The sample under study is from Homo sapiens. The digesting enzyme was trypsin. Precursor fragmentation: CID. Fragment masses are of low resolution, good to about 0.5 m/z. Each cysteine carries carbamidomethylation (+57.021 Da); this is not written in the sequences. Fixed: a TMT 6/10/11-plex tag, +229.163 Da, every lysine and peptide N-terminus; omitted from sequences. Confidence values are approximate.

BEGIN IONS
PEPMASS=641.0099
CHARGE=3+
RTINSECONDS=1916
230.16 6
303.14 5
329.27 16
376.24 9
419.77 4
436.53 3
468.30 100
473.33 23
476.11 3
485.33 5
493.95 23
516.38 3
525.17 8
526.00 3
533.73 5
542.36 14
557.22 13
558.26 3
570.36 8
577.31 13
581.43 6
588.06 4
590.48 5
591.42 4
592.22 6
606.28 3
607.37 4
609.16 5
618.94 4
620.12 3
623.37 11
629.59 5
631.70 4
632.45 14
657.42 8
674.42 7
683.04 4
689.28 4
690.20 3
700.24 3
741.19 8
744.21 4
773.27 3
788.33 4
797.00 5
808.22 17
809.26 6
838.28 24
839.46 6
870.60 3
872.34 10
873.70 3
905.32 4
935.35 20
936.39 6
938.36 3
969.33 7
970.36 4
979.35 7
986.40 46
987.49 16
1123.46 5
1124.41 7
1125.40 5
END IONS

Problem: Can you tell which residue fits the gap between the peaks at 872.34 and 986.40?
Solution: Taking the difference yields 114.06, in agreement with asparagine (N), residue mass 114.04.

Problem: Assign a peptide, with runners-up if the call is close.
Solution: VQISSQNPPPSPMPGR [very strong]

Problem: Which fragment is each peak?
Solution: 329.27 b(1) or y(3) | 419.77 y(8)++ | 468.30 y(9)++ | 493.95 b(7)++ | 525.17 y(10)++ | 542.36 b(8)++ or a(3) | 557.22 y(5) | 558.26 y(5) isotope | 570.36 b(3) | 632.45 y(12)++ | 657.42 b(4) | 741.19 y(7) | 744.21 b(5) | 838.28 y(8) | 839.46 y(8) isotope | 872.34 b(6) | 935.35 y(9) | 936.39 y(9) isotope | 986.40 b(7) | 987.49 b(7) isotope

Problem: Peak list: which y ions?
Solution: y5, y7, y8, y9, y10 and y12.

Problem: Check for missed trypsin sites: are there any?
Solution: The peptide contains none.